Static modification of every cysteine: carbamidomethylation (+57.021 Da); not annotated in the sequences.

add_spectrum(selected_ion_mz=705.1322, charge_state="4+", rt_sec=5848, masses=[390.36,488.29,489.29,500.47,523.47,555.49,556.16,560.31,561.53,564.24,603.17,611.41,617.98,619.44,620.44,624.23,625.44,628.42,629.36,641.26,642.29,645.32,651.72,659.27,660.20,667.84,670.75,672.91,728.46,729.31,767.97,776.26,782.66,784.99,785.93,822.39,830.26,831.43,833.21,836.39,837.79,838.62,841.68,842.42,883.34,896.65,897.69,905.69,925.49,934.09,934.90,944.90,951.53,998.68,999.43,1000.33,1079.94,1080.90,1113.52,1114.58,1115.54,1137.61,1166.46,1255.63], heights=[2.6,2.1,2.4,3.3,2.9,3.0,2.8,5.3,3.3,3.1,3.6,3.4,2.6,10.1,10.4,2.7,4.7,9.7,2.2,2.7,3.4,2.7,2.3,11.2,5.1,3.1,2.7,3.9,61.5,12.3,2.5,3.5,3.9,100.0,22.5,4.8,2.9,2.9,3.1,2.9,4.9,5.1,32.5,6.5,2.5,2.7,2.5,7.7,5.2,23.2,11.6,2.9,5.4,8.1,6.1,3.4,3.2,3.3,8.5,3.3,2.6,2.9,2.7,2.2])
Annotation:
642.29 → y5
836.39 → y7
1255.63 → y10
628.42 → y10(2+)
728.46 → y12(2+)
784.99 → y13(2+)
841.68 → y14(2+)
934.09 → y16(2+)
998.68 → y17(2+)
560.31 → b6
659.27 → b7
822.39 → b8
951.53 → b9
619.44 → y10-18(2+)
660.20 → b7 13C
Likeliest peptide: GLK(+8)PGVVYEGQLISIQQYGHQEVTR(+10)
Probability correct: 99%
Modifications: a heavy SILAC label on K3 and a heavy SILAC label on R25; Molecular formula: C113[13C]12H199N29[15N]6O38; Calculated monoisotopic mass: 2816.4940 Da; Precursor mass error: +2.0 ppm; Matched intensity: 57%; Bond coverage: 10 of 24; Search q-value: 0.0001

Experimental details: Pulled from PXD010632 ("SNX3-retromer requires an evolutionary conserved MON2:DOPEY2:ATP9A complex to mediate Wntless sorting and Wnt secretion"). The sample was obtained from Homo sapiens. Sample details: strain: RPE-1; material: cell lysate; extract: GFP nanotrap immunoprecipitation; silac channels: GFP (light), GFP-SNX3 (medium), GFP-SNX12 (heavy). Enzyme: trypsin. Note that the data were acquired on LTQ Orbitrap Velos with CID fragmentation. Fragments were measured at unit resolution, so match them within 0.5 m/z.